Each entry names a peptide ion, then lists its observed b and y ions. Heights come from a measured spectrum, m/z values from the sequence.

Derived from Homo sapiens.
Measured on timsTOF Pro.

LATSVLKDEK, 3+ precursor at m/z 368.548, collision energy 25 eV
276.155 [0.43] = y2,
391.182 [0.63] = y3,
409.735 [0.87] = y7^2,
519.277 [0.90] = y4,
632.361 [1.00] = y5,
731.430 [0.93] = y6,
818.462 [0.53] = y7

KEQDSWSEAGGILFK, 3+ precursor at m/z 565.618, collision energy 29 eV
294.181 [0.78] = y2,
353.218 [0.35] = y7^2,
386.203 [0.39] = b3,
407.265 [0.49] = y3,
501.230 [0.31] = b4,
520.349 [0.40] = y4,
577.371 [0.39] = y5,
588.252 [0.39] = b11^2,
588.262 [0.41] = b5,
634.392 [0.69] = y6,
705.429 [1.00] = y7,
774.342 [0.29] = b6,
834.472 [0.47] = y8,
861.374 [0.46] = b7,
921.504 [0.34] = y9,
990.416 [0.31] = b8,
1107.583 [0.20] = y10,
1175.496 [0.12] = b11,
1401.664 [0.17] = b13

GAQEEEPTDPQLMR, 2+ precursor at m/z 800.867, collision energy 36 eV
257.124 [0.53] = b3,
306.159 [0.11] = y2,
386.167 [0.31] = b4,
419.243 [0.09] = y3,
515.210 [0.24] = b5,
547.302 [0.17] = y4,
644.252 [0.80] = b6,
644.355 [0.87] = y5,
741.305 [0.23] = b7,
759.382 [0.28] = y6,
842.353 [0.10] = b8,
860.429 [0.17] = y7,
957.380 [0.03] = b9,
957.482 [1.00] = y8,
1086.525 [0.15] = y9,
1215.567 [0.03] = y10,
1344.610 [0.22] = y11

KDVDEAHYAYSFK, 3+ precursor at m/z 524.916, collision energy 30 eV
244.129 [0.33] = b2,
294.181 [0.29] = y2,
343.198 [0.33] = b3,
381.213 [0.43] = y3,
398.185 [0.05] = b7^2,
458.222 [0.09] = y7^2,
458.225 [0.30] = b4,
479.717 [0.48] = b8^2,
493.740 [0.50] = y8^2,
515.235 [0.40] = b9^2,
544.277 [0.46] = y4,
558.261 [0.62] = y9^2,
587.267 [0.37] = b5,
596.767 [0.44] = b10^2,
615.314 [0.93] = y5,
615.775 [0.29] = y10^2,
640.283 [0.45] = b11^2,
658.304 [0.56] = b6,
665.309 [0.33] = y11^2,
722.823 [0.50] = y12^2,
778.377 [1.00] = y6,
795.363 [0.31] = b7,
915.436 [0.34] = y7,
958.427 [0.20] = b8,
986.473 [0.05] = y8,
1029.464 [0.23] = b9,
1115.516 [0.34] = y9,
1230.543 [0.25] = y10

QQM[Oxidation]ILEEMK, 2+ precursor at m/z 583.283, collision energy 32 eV
278.153 [0.85] = y2,
404.160 [0.75] = b3,
407.196 [0.46] = y3,
517.244 [0.87] = b4,
536.238 [0.48] = y4,
630.328 [0.56] = b5,
649.323 [1.00] = y5,
759.371 [0.57] = b6,
762.407 [0.64] = y6,
909.442 [0.81] = y7

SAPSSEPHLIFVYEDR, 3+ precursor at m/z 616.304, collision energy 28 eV
419.188 [0.36] = y3,
582.252 [0.30] = y4,
596.311 [0.45] = y9^2,
633.330 [0.29] = b12^2,
644.838 [1.00] = y10^2,
681.320 [0.35] = y5,
709.359 [0.32] = y11^2,
796.391 [0.84] = y13^2,
828.389 [0.40] = y6,
844.918 [0.33] = y14^2,
941.473 [0.33] = y7,
1054.557 [0.44] = y8,
1191.616 [0.32] = y9

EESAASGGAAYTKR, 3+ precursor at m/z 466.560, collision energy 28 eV
355.203 [0.95] = y6^2,
383.714 [1.00] = y7^2,
404.262 [0.44] = y3,
412.225 [0.60] = y8^2,
455.741 [0.78] = y9^2,
491.259 [0.86] = y10^2,
567.325 [0.69] = y4,
632.252 [0.64] = b7,
638.362 [0.95] = y5,
709.399 [0.87] = y6,
823.442 [0.18] = y8,
910.474 [0.34] = y9

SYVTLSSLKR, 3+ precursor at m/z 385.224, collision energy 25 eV
303.214 [0.90] = y2,
352.227 [0.68] = y6^2,
416.298 [0.46] = y3,
490.277 [0.58] = b9^2,
503.330 [0.39] = y4,
590.362 [1.00] = y5,
703.446 [0.61] = y6,
804.494 [0.61] = y7

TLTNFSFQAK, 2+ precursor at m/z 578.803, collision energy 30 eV
493.277 [0.40] = y4,
580.309 [1.00] = y5,
727.377 [0.85] = y6,
942.468 [0.72] = y8,
1055.552 [0.62] = y9

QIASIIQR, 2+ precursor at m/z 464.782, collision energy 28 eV
303.178 [0.16] = y2,
416.262 [0.56] = y3,
529.346 [0.22] = y4,
616.378 [1.00] = y5,
626.387 [0.23] = b6,
687.415 [0.82] = y6,
800.499 [0.05] = y7

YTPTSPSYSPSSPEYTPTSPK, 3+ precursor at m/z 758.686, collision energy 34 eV
244.166 [0.46] = y2,
265.118 [0.48] = b2,
331.198 [0.79] = y3,
510.256 [0.83] = y9^2,
529.298 [0.29] = y5,
550.251 [0.61] = b5,
553.772 [0.51] = y10^2,
597.288 [0.61] = y11^2,
630.346 [0.39] = y6,
645.814 [0.34] = y12^2,
647.304 [0.44] = b6,
689.330 [0.84] = y13^2,
734.336 [0.19] = b7,
770.862 [0.63] = y14^2,
793.409 [0.36] = y7,
862.904 [0.58] = y16^2,
897.399 [0.48] = b8,
906.420 [0.49] = y17^2,
922.452 [0.28] = y8,
984.431 [0.22] = b9,
1005.471 [0.49] = y19^2,
1019.504 [0.22] = y9,
1106.536 [0.43] = y10,
1168.516 [0.32] = b11,
1193.568 [0.08] = y11,
1290.621 [1.00] = y12,
1377.653 [0.29] = y13